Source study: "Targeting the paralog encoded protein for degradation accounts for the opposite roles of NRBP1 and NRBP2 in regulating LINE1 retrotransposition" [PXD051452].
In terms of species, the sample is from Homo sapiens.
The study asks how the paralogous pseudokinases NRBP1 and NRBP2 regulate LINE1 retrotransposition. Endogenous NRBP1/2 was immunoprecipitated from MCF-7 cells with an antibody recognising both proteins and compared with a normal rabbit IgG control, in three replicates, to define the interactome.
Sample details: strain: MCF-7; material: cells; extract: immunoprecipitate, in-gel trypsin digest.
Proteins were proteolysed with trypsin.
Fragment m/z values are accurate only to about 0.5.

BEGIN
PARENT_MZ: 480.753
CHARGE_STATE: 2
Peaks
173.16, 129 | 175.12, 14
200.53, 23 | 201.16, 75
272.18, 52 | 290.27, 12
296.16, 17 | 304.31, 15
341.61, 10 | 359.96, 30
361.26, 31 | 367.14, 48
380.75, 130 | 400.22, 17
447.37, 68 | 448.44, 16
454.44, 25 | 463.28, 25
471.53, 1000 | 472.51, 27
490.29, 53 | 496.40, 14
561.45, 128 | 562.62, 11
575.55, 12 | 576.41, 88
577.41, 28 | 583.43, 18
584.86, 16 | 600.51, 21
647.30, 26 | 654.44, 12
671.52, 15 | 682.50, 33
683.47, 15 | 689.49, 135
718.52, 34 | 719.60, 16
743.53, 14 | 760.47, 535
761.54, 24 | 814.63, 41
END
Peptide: SLAQAEAE[+14.0157]K
Chance of being right: 0.90
Explained intensity: 44%
Cleavages seen: 6 of 8
Source protein: Plectin (PLEC, Q15149)
Position in protein: 1793-1801
Species: Homo sapiens
Residues whose order the peaks leave open: S1-L2, A7-E8
Identified fragments:
- a2, 173.16
- b2, 201.16
- y3, 361.26
- y7^2, 380.75
- b5-17, 454.44
- y4, 490.29
- y5, 561.45
- y5 M+1, 562.62
- b6, 600.51
- y6, 689.49
- y7, 760.47
- y7 M+1, 761.54
- b8, 814.63